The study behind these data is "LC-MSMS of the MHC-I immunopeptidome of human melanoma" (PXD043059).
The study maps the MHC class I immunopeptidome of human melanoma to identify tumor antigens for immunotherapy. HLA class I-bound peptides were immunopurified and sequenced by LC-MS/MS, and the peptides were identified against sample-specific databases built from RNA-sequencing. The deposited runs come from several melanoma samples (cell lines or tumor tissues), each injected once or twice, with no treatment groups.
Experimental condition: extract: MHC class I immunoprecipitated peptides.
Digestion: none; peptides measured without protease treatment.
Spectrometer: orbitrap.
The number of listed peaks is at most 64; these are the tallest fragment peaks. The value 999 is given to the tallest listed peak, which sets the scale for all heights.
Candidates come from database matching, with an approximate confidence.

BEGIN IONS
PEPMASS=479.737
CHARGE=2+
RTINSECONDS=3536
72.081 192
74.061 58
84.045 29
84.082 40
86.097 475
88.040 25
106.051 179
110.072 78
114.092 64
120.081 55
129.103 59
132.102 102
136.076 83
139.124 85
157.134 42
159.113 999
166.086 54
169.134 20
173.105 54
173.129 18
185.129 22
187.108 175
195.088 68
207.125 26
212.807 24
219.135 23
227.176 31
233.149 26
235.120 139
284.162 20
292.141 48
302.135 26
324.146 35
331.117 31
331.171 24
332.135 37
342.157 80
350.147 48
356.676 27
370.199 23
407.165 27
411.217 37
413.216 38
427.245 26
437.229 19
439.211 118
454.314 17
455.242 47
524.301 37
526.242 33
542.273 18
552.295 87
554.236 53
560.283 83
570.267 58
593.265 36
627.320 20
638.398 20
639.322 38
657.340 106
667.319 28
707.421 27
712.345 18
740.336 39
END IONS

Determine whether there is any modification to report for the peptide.
Modifications to report: none.

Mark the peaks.
159.113 is a2+; 86.097 is imm. L/I; 72.081 is imm. V; 106.051 is y1+; 187.108 is b2+; 235.120 is internal-PH; 439.211 is internal-PHGF; 657.340 is y6+; 552.295 is internal-PHGFI; 560.283 is y5+; 342.157 is internal-HGF; 110.072 is imm. H; 195.088 is internal-HG; 120.081 is imm. F; 292.141 is internal-PHG; 350.147 is internal-DPH; 455.242 is internal-HGFI; 740.336 is b7+; 639.322 is y6-H2O+; 593.265 is b6+; 407.165 is internal-DPHG; 302.135 is b3+; 207.125 is internal-PH-CO; 88.040 is y1-H2O+; 219.135 is y2+; 712.345 is a7+; 542.273 is y5-H2O+

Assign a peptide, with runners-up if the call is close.
1. SVDPHGFIS	firm

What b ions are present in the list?
b2, b3, b6 and b7.

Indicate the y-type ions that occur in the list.
y1, y2, y5 and y6.